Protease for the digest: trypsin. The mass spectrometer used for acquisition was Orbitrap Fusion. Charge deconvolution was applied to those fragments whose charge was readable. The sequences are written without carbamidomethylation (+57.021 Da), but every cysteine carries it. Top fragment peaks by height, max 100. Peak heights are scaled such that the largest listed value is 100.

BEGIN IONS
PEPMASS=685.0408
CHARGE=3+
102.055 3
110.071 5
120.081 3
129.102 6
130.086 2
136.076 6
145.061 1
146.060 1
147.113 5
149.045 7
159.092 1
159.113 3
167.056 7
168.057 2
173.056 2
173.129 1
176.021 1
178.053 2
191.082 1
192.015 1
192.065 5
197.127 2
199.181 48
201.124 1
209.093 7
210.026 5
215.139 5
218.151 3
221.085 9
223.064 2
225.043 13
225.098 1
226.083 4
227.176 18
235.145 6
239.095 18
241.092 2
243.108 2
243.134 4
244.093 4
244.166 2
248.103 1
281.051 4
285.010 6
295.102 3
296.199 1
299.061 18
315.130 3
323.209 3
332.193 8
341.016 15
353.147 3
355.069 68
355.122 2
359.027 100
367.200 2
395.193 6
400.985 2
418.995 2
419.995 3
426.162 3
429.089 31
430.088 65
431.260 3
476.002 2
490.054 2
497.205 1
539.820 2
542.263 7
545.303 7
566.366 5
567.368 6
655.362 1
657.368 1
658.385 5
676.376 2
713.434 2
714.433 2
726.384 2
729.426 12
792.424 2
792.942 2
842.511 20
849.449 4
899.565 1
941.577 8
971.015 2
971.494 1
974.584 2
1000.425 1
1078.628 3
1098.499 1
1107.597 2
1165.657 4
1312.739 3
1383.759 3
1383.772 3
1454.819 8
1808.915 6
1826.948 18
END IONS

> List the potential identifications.
LLENEAAFSHVIALNVGGAK, 99%

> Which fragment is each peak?
147.113: y1, 218.151: y2, 332.193: y4, 431.260: y5, 545.303: y6, 658.385: y7, 729.426: y8, 842.511: y9, 941.577: y10, 1078.628: y11, 539.820: y11 2+, 1165.657: y12, 1312.739: y13, 1383.772: y14, 1454.819: y15, 792.424: y16 2+, 849.449: y17 2+, 1826.948: y18, 227.176: b2, 129.102: y1-H2O, 130.086: y1-NH3, 201.124: y2-NH3, 1808.915: y18-H2O, 199.181: a2, 315.130: int. NEA, 102.055: immonium E, 110.071: immonium H, 120.081: immonium F

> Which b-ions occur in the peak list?
b2.

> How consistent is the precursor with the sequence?
Compared with the calculated m/z (685.0407), the error amounts to +0.1 ppm.

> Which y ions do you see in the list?
y1, y2, y4, y5, y6, y7, y8, y9, y10, y11, y12, y13, y14, y15, y16, y17 and y18.